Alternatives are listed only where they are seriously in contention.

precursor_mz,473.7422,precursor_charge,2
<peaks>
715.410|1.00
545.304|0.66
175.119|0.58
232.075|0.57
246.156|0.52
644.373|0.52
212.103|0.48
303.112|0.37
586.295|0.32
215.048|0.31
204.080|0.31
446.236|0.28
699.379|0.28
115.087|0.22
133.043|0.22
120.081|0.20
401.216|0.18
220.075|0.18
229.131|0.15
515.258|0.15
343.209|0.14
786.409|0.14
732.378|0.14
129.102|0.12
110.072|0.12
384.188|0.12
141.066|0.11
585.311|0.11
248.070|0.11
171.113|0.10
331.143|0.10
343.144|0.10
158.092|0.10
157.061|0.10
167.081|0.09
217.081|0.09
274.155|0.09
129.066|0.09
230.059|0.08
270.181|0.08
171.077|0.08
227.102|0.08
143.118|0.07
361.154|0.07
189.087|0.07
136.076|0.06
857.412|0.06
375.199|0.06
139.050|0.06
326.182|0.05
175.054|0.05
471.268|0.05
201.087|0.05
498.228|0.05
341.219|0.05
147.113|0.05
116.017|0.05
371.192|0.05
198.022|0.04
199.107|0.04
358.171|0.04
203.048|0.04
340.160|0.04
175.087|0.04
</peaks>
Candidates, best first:
#1 AC[+57.0215]AVVAEAR 99%
Molecular formula: C38H67N13O13S
Calculated monoisotopic mass: 945.4702 Da
Explained intensity: 54%
Bond coverage: 7 of 8
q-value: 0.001
Residues whose order the peaks leave open: A1-C2
Fragment ions: 175.119 = y1; 246.156 = y2; 375.199 = y3; 446.236 = y4; 545.304 = y5; 644.373 = y6; 715.410 = y7; 232.075 = b2; 303.112 = b3; 158.092 = y1-NH3; 229.131 = y2-NH3; 358.171 = y3-NH3; 204.080 = a2; 143.118 = int(AV-CO); 171.113 = int(AV); 201.087 = int(AE); 270.181 = int(AVV); 331.143 = int(C[+57.0215]AV); 341.219 = int(AVVA); 371.192 = int(VAEA); 133.043 = imm C(cam)

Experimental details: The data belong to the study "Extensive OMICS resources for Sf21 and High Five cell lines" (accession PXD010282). The study's record names Spodoptera frugiperda and Trichoplusia ni. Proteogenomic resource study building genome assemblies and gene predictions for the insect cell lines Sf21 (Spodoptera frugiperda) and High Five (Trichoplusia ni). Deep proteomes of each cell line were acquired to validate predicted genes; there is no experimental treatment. Sample details: strain: Sf21; material: cells; extract: tryptic peptides, high pH reversed-phase prefractionated; method: MaxQuant Andromeda peak list, HCD FTMS. The proteins underwent trypsin digestion. Where isotope peaks gave a fragment's charge, it was converted to its singly charged m/z.